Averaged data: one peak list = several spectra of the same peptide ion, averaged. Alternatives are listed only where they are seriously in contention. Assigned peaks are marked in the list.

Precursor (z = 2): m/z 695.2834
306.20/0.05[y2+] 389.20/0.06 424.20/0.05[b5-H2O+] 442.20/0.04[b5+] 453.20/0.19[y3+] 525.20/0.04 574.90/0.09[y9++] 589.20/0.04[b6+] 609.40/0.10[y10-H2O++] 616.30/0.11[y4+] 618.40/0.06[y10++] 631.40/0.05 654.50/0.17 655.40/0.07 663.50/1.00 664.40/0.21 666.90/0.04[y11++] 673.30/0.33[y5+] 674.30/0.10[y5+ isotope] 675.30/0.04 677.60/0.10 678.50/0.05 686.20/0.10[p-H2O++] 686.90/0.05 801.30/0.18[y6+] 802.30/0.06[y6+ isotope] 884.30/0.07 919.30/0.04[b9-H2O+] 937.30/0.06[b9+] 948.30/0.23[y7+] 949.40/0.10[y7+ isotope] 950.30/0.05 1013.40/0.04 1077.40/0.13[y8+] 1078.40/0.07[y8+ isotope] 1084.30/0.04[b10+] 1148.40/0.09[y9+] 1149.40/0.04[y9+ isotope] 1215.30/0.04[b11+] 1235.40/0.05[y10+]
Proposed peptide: GPSAEM[Oxidation]QGYM[Oxidation]MR (prob. 85%); or GPSAEM[Oxidation]QGYMM[Oxidation]R (prob. 10%)
Localization is not certain.
Monoisotopic mass: 1388.5523 Da | Intensity explained: 55% | Backbone bonds with an ion: 11 of 11 | From protein: Ras/Rap GTPase-activating protein SynGAP (Syngap1, Q9QUH6) | Residues whose order the peaks leave open: none

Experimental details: Material from Rattus norvegicus was analysed. The data were collected using CID fragmentation. Fragments were measured at unit resolution, so match them within 0.5 m/z.